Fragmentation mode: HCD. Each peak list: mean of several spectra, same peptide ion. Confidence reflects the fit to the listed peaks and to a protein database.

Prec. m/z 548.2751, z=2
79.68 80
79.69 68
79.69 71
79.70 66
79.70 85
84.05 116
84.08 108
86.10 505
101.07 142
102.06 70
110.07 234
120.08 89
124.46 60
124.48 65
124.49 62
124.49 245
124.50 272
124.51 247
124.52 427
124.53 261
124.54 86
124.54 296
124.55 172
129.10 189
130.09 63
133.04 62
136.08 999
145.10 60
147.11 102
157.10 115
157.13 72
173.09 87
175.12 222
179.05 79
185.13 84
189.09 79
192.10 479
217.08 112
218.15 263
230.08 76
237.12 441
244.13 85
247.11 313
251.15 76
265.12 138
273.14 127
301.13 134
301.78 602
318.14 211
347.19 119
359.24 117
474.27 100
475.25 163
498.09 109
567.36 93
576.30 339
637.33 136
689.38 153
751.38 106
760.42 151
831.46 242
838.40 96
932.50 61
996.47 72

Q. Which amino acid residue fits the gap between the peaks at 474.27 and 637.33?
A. The step is 163.06; tyrosine (Y) has residue mass 163.06 and matches it.

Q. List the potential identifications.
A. VGTSNYDLAR (confidence 99%)

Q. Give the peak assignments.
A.
y1 175.12
y3 359.24
y4 474.27
y5 637.33
y6 751.38
y7 838.40
y9 996.47
b2 157.10
a2 129.10
imm. L/I 86.10
imm. Y 136.08

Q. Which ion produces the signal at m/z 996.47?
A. The identity of the m/z 996.47 peak is y9: the last 9 residues (GTSNYDLAR), charge 1+.

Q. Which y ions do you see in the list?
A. y1, y3, y4, y5, y6, y7 and y9.

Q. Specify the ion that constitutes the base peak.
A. The signal at m/z 136.08 is annotated imm. Y: the immonium ion of tyrosine.

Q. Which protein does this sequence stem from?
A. Nicotinate phosphoribosyltransferase (pncB, P18133), residues 199 to 208.